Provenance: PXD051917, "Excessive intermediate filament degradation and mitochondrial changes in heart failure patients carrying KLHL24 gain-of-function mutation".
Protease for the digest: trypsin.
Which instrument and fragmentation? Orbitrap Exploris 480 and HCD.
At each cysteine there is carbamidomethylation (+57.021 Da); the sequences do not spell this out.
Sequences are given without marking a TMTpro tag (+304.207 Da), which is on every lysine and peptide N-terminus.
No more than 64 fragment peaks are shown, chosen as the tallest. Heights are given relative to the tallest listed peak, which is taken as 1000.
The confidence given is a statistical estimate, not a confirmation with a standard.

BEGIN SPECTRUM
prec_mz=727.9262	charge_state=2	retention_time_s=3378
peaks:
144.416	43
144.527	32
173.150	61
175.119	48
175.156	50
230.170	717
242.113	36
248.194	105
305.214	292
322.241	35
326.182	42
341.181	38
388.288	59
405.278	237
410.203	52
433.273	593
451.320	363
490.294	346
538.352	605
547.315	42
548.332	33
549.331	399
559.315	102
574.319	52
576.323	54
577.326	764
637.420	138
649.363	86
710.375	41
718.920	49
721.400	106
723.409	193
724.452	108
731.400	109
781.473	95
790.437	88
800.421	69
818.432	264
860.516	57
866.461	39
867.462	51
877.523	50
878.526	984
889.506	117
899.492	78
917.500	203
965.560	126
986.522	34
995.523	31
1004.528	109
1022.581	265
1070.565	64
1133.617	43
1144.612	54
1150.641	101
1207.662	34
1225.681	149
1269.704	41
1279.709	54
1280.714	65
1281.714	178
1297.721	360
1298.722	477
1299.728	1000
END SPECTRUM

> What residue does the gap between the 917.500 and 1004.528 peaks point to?
Between the peaks lies a gap of 87.028, matching serine (S), for which the residue mass is 87.032.

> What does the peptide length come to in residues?
The peptide has 9 residues.

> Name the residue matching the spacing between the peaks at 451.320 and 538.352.
With a residue mass of 87.032, serine (S) matches the gap of 87.032.

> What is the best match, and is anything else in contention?
QGSPGSVSK 99%

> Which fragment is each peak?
{"int(GSP)": 242.113, "tag ion": 305.214, "int(PGSV)": 341.181, "a1+": 405.278, "b1+": 433.273, "y1+": 451.320, "b2+": 490.294, "y2+": 538.352, "a3+": 549.331, "b3-H2O+": 559.315, "b3+": 577.326, "y3+": 637.420, "prec-H2O++": 718.920, "y4+": 724.452, "b5+": 731.400, "y5+": 781.473, "a6+": 790.437, "b6-H2O+": 800.421, "b6+": 818.432, "y6-H2O+": 860.516, "y6+": 878.526, "a7+": 889.506, "b7-H2O+": 899.492, "b7+": 917.500, "y7+": 965.560, "b8-H2O+": 986.522, "b8+": 1004.528, "y8+": 1022.581}

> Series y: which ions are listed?
y1, y2, y3, y4, y5, y6, y7 and y8.

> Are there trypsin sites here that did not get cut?
None.

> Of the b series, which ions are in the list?
b1, b2, b3, b5, b6, b7 and b8.

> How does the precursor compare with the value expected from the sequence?
That is an error of -0.5 ppm, since the calculated m/z is 727.9266.